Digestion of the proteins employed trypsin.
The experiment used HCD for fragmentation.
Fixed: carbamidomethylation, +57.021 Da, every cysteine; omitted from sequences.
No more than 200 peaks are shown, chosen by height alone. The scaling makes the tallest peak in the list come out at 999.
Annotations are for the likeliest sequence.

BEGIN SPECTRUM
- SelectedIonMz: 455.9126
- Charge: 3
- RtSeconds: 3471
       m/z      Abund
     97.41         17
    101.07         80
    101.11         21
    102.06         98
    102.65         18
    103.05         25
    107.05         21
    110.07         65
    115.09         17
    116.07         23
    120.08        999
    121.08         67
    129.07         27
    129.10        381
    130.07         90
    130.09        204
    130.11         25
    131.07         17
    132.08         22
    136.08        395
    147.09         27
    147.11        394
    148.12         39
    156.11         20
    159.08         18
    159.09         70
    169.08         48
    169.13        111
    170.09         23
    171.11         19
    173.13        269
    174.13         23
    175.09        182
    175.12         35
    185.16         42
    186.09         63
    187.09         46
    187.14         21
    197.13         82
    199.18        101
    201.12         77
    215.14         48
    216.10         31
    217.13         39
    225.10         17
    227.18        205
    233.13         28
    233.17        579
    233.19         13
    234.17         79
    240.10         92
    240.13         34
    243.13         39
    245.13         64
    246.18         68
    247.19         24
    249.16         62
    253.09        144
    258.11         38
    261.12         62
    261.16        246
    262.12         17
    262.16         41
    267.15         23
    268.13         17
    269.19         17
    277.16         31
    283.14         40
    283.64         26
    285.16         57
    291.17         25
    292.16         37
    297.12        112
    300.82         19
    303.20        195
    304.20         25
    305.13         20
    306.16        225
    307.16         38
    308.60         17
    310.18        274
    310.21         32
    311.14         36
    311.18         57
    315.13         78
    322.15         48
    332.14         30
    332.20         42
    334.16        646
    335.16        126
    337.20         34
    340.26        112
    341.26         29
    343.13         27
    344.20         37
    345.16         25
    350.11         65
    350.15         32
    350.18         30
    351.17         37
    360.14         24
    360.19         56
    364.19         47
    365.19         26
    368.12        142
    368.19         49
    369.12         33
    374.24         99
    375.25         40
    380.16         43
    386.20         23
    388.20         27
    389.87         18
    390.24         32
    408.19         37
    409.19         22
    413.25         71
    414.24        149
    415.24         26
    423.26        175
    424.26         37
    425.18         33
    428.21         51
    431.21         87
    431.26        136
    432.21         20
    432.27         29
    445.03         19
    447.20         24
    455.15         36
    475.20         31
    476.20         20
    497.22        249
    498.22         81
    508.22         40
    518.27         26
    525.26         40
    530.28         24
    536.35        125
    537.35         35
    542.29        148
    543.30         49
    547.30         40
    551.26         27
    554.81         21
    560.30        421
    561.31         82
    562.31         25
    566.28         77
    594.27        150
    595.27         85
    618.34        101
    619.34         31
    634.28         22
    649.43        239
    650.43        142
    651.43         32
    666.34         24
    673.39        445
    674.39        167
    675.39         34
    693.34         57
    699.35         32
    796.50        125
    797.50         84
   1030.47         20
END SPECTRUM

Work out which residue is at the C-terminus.
Lysine, symbol K.

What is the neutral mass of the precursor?
1364.716 Da. Working: subtract the proton mass 1.00728 from the m/z, then multiply by 3.

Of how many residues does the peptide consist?
It contains 11 residues.

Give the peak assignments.
y1 +K at 147.11 | y2 +V at 246.18 | y3 +G at 303.20 | y4 +Q at 431.26 | y5 +E at 560.30 | y6 +I at 673.39 | y6(2+) at 337.20 | b2 +FW at 334.16 | b3 +Y at 497.22 | b4 +P at 594.27 | b5 +V at 693.34 | y1-H2O at 129.10 | y1-NH3 at 130.09 | y4-H2O at 413.25 | y4-NH3 at 414.24 | y5-H2O at 542.29 | a2 at 306.16 | a4 at 566.28 | int PV-CO at 169.13 | int QG at 186.09 | int PV at 197.13 | int IE-CO at 215.14 | int YP-CO at 233.13 | int EQ-H2O at 240.10 | int IE at 243.13 | int EQ at 258.11 | int YP at 261.12 | int QGV at 285.16 | int EQG-H2O at 297.12 | int PVI at 310.21 | int EQG at 315.13 | int YPV at 360.19 | int IEQG at 428.21 | int WYP at 447.20 | Imm-Q at 101.07 | Imm-K at 101.11 | Imm-E at 102.06 | Imm-F at 120.08 | Imm-Y at 136.08 | Imm-W at 159.09 | Imm-F 13C at 121.08 | y1-H2O 13C at 130.11 | y1 13C at 148.12 | y2 13C at 247.19 | y3 13C at 304.20 | a2 13C at 307.16 | b2 13C at 335.16 | y4-NH3 13C at 415.24 | y4 13C at 432.27 | b3 13C at 498.22 | y5-H2O 13C at 543.30 | y5 13C at 561.31 | y5 13C2 at 562.31 | b4 13C at 595.27 | y6 13C at 674.39 | y6 13C2 at 675.39

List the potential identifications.
1) FWYPVIEQGVK, probability 99%

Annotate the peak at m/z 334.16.
mz=334.16; ion=b2; description=the first 2 residues (FW), charge 1+

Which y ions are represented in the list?
y1, y2, y3, y4, y5 and y6.

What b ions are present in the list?
b2, b3, b4 and b5.